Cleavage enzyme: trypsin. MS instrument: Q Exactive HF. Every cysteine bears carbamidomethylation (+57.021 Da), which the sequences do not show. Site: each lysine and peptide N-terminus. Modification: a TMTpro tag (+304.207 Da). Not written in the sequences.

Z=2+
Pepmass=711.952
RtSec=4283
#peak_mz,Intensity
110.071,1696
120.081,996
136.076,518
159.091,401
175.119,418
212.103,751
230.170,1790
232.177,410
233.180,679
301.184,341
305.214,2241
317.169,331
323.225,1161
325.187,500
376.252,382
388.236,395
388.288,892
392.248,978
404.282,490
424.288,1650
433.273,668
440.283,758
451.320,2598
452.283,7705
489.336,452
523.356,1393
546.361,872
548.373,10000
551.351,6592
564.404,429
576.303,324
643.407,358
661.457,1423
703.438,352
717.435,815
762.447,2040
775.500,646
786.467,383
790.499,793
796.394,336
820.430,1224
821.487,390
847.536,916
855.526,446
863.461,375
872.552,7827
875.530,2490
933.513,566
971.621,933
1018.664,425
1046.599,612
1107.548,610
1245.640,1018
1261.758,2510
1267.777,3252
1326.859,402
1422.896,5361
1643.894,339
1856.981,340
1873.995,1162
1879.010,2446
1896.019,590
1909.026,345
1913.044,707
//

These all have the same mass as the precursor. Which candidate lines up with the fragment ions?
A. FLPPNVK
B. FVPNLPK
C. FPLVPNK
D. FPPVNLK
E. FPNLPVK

The answer is FVPNLPK, option B. Tally of matched b and y ions: 3 for A, 10 for B, 3 for C, 4 for D and 3 for E.

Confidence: very strong
Fragment annotation: {"120.081": "immonium F", "212.103": "int PN", "305.214": "cleaved tag", "325.187": "int PNL", "424.288": "a1", "451.320": "y1", "452.283": "b1", "523.356": "a2", "548.373": "y2", "551.351": "b2", "661.457": "y3", "703.438": "precursor-NH3^2", "762.447": "b4", "775.500": "y4", "847.536": "a5", "855.526": "y5-NH3", "872.552": "y5", "875.530": "b5", "971.621": "y6", "1422.896": "precursor"}